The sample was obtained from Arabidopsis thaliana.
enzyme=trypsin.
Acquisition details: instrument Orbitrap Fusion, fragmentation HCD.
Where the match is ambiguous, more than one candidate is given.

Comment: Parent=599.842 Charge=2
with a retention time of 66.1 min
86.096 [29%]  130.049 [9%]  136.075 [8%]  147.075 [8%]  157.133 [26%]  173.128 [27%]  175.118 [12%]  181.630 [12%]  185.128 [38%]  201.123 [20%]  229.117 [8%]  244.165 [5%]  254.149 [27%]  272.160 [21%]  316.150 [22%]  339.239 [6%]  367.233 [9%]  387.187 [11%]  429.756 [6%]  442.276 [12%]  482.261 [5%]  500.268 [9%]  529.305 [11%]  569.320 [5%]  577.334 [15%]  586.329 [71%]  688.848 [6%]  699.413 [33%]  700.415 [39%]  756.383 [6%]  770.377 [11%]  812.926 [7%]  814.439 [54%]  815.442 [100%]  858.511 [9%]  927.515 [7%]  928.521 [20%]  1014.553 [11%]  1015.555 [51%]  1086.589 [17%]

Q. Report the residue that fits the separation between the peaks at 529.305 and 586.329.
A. The distance between the peaks is 57.024, which fits the residue mass of glycine (G), 57.021.

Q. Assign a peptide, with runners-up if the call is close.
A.
- IASIDIGSPAVR	0.99

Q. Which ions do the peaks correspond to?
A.
- imm(L/I), 86.096
- a2, 157.133
- SI-CO internal, 173.128
- y1, 175.118
- b2, 185.128
- SI internal, 201.123
- ID internal, 229.117
- a3, 244.165
- b3-H2O, 254.149
- b3, 272.160
- SID internal, 316.150
- b4-H2O, 367.233
- ASID internal, 387.187
- y4, 442.276
- b5-H2O, 482.261
- b5, 500.268
- y5, 529.305
- y6, 586.329
- y7, 699.413
- y8, 814.439
- y9, 927.515
- y10, 1014.553

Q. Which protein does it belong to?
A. Transducin/WD40 repeat-like superfamily protein (TWD40-1, F4J0P2), residues 55 to 66 (not unique: other genes encoding it, 5).